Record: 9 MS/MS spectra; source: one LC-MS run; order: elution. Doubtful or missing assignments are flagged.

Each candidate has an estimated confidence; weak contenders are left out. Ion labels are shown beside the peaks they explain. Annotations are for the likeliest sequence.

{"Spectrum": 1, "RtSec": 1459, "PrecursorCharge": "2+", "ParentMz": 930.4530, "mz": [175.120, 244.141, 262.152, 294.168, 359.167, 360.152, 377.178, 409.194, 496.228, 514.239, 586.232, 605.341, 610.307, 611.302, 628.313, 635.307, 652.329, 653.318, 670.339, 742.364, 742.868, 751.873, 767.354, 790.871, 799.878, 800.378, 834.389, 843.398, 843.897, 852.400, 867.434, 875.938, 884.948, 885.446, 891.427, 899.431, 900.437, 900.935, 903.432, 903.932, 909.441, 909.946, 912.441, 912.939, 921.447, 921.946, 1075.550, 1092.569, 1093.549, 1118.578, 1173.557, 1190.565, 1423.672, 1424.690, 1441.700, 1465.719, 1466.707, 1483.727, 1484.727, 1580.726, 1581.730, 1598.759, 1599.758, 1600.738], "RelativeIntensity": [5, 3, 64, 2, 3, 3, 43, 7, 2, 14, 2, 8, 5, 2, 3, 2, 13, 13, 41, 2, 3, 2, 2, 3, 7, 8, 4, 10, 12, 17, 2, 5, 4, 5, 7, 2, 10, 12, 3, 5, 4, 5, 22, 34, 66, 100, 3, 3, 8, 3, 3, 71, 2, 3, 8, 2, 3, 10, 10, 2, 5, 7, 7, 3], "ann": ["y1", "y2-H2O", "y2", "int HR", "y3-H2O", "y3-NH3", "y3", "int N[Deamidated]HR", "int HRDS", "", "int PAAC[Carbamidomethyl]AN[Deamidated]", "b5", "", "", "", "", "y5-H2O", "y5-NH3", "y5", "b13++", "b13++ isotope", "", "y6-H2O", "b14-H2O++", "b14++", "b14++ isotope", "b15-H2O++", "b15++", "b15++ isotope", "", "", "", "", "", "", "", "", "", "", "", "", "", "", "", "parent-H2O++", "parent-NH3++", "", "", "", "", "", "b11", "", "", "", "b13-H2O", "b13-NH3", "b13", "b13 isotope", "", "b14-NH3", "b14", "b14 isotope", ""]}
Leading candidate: LTSFRPAAC[Carbamidomethyl]AN[Deamidated]HRDSR
Certainty: fairly confident
Alternative assignments: nothing close
Modifications: carbamidomethylation on C9 and deamidation on N11; Species: Homo sapiens

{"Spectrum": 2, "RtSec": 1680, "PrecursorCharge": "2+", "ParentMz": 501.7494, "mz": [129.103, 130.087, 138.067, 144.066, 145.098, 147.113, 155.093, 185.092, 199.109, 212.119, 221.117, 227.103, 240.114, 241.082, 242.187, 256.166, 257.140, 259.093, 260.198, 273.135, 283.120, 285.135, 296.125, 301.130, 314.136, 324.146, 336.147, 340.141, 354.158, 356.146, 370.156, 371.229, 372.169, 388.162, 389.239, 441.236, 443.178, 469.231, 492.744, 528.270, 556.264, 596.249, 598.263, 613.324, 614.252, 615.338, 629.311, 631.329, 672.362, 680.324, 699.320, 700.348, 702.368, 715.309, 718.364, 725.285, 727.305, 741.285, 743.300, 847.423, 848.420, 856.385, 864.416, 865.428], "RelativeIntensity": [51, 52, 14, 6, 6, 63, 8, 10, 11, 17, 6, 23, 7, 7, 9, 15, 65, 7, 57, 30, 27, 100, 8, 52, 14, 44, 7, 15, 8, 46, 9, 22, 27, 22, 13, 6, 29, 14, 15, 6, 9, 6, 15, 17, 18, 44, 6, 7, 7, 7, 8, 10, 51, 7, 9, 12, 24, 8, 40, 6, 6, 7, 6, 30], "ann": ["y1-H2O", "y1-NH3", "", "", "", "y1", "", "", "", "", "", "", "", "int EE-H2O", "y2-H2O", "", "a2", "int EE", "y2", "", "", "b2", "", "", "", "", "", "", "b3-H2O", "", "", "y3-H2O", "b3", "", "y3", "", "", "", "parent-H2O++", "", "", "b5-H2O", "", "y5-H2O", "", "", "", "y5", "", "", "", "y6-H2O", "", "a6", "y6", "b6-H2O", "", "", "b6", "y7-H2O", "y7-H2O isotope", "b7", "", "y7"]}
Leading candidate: HFSP[Oxidation]EELK
Certainty: leaning
Alternative assignments: nothing close

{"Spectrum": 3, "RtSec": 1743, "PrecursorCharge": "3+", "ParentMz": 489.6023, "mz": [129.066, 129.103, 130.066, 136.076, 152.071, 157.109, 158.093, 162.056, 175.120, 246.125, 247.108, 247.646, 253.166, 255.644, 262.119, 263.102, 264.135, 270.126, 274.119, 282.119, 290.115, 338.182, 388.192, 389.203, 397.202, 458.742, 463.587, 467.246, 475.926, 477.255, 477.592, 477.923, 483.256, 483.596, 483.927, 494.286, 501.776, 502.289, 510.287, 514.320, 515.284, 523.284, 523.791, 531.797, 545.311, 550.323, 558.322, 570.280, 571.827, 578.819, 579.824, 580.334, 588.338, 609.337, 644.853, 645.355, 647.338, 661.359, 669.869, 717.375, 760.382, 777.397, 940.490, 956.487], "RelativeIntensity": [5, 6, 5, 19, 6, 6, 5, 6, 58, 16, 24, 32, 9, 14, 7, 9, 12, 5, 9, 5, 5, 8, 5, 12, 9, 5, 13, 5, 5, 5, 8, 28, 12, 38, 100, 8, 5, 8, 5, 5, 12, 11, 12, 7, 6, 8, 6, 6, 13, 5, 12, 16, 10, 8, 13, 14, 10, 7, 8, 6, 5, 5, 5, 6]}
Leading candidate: unidentified

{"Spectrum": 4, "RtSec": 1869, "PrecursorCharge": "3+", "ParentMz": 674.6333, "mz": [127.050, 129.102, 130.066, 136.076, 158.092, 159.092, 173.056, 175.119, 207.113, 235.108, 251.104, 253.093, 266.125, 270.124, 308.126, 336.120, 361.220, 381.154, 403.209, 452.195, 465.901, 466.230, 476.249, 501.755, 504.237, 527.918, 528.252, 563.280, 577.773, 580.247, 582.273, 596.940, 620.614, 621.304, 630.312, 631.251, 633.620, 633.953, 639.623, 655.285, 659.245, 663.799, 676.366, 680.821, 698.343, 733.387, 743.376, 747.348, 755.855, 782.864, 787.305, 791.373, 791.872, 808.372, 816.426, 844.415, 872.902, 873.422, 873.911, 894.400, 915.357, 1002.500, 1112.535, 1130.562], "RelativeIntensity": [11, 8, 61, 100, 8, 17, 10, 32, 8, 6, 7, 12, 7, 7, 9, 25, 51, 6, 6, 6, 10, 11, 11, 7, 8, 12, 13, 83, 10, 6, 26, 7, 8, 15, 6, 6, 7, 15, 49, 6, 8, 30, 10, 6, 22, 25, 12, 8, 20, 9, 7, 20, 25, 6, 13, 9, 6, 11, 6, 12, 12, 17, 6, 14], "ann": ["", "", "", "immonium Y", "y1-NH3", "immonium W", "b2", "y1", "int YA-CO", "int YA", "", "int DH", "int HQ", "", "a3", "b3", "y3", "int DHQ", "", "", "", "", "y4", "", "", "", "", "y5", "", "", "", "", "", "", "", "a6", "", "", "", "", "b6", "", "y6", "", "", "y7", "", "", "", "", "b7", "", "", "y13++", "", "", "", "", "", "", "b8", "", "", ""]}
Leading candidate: GDYADHQQWM[Carbamidomethyl]GLSDSVR
Certainty: leaning
Alternative assignments: nothing close

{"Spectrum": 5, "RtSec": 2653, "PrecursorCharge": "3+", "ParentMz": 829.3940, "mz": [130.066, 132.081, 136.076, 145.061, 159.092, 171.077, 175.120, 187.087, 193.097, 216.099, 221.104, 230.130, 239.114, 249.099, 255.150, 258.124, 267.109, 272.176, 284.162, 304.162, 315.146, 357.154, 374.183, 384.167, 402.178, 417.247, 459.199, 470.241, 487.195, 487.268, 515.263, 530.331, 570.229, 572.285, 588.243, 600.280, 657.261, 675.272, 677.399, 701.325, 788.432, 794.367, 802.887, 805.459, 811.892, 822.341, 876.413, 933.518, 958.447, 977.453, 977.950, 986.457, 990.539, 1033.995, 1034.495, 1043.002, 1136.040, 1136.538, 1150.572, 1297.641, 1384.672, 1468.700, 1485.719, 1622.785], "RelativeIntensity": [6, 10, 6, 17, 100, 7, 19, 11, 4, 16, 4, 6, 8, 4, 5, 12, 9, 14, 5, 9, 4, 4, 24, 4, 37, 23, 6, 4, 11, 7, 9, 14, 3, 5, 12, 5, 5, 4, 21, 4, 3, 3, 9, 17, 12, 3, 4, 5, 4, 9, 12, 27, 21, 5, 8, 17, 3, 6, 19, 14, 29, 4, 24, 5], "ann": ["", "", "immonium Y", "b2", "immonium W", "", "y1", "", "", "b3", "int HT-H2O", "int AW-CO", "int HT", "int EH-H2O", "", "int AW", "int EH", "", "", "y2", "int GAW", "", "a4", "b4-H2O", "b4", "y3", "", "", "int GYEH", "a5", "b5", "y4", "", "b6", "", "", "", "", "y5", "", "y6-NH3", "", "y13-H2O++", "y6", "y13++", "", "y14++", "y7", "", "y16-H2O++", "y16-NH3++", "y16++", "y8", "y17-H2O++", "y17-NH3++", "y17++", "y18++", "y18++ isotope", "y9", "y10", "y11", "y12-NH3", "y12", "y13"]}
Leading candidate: SGAWIGYEHTSFC[Carbamidomethyl]GQQFILER
Certainty: confident
Alternative assignments: nothing close
Modifications: carbamidomethylation on C13; Species: Homo sapiens

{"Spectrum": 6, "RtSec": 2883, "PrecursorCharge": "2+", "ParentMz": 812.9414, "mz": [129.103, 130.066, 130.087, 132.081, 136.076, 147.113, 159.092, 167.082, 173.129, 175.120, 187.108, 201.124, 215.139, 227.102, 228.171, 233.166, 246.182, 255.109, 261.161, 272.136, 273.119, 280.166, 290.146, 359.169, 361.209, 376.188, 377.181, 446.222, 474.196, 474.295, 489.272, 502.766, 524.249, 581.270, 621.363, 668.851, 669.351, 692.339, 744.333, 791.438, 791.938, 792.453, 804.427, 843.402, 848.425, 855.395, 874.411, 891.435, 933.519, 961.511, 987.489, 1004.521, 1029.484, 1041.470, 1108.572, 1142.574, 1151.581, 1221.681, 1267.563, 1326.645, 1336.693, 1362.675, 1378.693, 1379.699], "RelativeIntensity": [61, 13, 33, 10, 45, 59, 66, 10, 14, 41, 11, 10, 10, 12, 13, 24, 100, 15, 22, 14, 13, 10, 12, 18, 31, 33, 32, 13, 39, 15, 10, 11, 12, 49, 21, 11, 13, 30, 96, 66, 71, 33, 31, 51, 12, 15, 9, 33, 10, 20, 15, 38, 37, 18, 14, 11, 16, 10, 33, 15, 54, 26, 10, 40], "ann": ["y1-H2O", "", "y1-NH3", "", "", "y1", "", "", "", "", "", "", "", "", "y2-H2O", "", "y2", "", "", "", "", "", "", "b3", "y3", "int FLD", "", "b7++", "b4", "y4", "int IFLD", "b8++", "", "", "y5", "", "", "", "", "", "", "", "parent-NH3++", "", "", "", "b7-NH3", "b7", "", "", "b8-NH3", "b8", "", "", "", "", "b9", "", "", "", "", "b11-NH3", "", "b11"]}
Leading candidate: SDRDK[Carbamyl]FVIFLDVK
Certainty: leaning
Alternative assignments: nothing close

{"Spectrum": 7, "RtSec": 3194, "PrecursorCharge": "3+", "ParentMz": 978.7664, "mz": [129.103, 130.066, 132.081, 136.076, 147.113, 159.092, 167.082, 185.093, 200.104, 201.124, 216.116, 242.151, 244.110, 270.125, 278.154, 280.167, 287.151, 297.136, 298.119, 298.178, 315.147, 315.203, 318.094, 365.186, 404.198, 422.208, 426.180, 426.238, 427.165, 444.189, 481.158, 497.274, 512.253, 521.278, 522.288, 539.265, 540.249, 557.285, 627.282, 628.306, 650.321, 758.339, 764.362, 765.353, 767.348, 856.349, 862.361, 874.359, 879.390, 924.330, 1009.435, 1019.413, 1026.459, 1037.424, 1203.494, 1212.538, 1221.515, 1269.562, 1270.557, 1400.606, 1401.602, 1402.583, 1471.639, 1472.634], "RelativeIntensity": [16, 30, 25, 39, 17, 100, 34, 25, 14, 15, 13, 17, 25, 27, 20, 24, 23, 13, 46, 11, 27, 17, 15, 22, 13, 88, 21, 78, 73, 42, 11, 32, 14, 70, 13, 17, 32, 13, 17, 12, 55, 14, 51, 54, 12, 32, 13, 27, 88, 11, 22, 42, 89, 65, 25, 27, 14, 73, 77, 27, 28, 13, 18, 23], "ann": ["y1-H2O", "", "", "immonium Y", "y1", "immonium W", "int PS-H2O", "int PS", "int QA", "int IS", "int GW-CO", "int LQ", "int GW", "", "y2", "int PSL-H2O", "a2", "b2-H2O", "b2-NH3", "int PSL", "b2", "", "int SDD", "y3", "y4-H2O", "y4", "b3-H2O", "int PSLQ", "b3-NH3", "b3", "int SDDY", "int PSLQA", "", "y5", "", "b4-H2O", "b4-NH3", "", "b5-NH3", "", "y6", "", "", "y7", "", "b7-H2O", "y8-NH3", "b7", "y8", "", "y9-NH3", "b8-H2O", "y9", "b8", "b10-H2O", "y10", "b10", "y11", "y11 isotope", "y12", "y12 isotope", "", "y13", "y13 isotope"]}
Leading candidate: QWEISDDYPSLQAMGWFNN[Deamidated]EVGSMK at M+1
Certainty: fairly confident
Alternative assignments: nothing close
Modifications: deamidation on N19; Species: Homo sapiens

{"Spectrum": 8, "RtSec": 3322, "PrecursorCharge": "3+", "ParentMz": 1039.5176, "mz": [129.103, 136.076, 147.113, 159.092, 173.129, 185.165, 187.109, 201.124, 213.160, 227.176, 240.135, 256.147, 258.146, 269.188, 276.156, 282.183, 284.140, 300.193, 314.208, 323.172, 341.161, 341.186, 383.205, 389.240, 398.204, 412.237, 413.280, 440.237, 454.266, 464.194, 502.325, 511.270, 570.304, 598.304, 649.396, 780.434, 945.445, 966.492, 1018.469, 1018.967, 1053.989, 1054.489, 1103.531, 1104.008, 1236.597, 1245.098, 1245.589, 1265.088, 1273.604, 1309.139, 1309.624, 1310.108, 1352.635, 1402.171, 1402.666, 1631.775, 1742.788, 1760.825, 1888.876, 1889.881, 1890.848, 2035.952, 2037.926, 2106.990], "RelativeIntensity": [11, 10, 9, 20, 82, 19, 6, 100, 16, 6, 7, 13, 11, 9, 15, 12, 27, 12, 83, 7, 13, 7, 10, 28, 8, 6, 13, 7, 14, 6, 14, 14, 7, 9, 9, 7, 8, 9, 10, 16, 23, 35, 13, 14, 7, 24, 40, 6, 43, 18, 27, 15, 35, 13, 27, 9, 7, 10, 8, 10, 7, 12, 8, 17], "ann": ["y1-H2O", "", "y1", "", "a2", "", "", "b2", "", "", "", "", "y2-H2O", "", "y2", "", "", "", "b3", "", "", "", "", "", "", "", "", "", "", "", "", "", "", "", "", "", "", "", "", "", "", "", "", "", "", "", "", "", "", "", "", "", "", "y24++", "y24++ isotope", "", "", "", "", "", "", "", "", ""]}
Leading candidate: SLLSILQRSSESELC[Carbamidomethyl]IETPKLTTSEEK with a calcium ion in place of two protons (+37.947 Da); the site is not settled
Certainty: tentative
Alternative assignments: nothing close

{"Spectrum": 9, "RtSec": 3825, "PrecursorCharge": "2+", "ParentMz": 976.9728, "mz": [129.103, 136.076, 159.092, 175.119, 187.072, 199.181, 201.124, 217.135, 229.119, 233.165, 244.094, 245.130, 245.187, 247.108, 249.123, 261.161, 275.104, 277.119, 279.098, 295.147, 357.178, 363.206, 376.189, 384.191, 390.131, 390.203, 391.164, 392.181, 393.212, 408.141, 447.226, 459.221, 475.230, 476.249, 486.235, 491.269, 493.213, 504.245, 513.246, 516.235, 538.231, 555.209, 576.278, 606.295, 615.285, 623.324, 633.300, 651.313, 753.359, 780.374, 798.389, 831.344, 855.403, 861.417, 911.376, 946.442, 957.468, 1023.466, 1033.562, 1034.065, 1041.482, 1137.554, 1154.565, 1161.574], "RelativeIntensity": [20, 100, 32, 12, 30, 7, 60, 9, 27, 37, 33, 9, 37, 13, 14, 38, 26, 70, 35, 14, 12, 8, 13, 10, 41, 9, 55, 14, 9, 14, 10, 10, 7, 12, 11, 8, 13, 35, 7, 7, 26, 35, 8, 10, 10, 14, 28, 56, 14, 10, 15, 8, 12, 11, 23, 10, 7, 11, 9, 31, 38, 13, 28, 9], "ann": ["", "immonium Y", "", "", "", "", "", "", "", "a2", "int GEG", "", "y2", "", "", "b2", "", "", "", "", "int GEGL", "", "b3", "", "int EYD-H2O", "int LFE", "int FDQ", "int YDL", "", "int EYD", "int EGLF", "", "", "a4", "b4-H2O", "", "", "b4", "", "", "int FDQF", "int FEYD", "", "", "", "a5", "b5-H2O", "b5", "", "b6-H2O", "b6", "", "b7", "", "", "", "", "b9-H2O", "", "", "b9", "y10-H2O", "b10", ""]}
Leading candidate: LFDQFFGEGLFEYDLL
Certainty: confident
Alternative assignments: nothing close
Modifications: none; Species: Homo sapiens

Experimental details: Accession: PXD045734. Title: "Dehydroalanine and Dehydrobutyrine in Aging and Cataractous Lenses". Biological source: Homo sapiens. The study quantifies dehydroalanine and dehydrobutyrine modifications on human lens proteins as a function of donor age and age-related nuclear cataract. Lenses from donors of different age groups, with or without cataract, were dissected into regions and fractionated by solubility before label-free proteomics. Conditions of this sample: material: lens fiber cells; extract: urea-insoluble fraction; lens region: inner nucleus. Cleaved with trypsin. How were the spectra acquired? On Q Exactive, using HCD.